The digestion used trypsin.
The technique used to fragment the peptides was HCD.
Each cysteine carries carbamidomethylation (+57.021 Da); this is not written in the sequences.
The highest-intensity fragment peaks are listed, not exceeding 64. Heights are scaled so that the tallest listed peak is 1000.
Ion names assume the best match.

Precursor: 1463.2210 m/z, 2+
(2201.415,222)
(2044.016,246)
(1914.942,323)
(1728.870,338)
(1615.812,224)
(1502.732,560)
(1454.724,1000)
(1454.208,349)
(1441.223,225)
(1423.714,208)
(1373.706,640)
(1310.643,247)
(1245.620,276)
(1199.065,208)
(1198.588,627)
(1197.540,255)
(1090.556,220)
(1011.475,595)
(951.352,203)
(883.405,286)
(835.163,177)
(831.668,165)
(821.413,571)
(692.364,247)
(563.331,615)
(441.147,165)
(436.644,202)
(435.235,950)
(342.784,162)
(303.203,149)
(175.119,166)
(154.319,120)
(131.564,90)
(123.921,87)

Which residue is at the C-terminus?
R, arginine.

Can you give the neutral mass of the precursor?
2924.427 Da, found by subtracting 1.00728 from the m/z and multiplying the difference by 2.

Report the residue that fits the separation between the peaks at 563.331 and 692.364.
The gap is 129.033, which matches glutamate (E), residue mass 129.043.

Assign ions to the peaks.
175.119 y1, 435.235 y3, 563.331 y4, 692.364 y5, 821.413 y6, 883.405 b8, 1011.475 b9, 1090.556 y17++, 1197.540 b10, 1198.588 y19++, 1245.620 y10, 1310.643 b11, 1373.706 y11, 1423.714 b12, 1454.208 prec-H2O++, 1454.724 prec-NH3++, 1502.732 y12, 1615.812 y13, 1728.870 y14, 1914.942 y15

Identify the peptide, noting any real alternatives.
1) LTVSESEHQWLLEQTSHVEEKPYR - firm

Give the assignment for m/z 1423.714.
Ion b12 is the peak at m/z 1423.714: the first 12 residues (LTVSESEHQWLL), charge 1+.

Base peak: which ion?
The ion prec-NH3++ gives the peak at m/z 1454.724; it corresponds to the whole peptide after loss of ammonia.

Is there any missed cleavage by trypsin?
No missed sites.

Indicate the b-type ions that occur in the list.
b8, b9, b10, b11 and b12.